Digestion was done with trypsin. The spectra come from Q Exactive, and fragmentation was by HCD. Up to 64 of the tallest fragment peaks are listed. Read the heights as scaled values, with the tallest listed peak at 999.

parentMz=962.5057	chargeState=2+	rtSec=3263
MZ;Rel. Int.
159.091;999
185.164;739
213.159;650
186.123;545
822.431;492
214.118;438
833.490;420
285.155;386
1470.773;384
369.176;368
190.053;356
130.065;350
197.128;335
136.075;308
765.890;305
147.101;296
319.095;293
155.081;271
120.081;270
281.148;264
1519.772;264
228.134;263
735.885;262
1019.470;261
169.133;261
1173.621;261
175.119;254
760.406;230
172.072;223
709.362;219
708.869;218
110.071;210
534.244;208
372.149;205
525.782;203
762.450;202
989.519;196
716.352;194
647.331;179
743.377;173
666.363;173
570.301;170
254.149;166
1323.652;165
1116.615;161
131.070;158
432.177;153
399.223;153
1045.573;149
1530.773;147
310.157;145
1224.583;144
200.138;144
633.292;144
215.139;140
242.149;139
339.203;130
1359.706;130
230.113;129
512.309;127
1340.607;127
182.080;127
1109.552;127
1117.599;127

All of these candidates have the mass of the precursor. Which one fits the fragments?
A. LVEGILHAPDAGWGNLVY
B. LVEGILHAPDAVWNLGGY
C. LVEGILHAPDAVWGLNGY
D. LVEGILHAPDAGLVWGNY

Answer: A, LVEGILHAPDAGWGNLVY. The counts of b and y ions that match are 15 for A, 8 for B, 8 for C and 9 for D.

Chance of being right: 99%
Annotation:
- 182.080: y1
- 281.148: y2
- 213.159: b2
- 399.223: b4
- 512.309: b5
- 762.450: b7
- 833.490: b8
- 1045.573: b10
- 1116.615: b11
- 1173.621: b12
- 1359.706: b13
- 708.869: b14^2+
- 1530.773: b15
- 765.890: b15^2+
- 822.431: b16^2+
- 185.164: a2
- 285.155: GNL internal
- 110.071: Imm-H
- 136.075: Imm-Y
- 159.091: Imm-W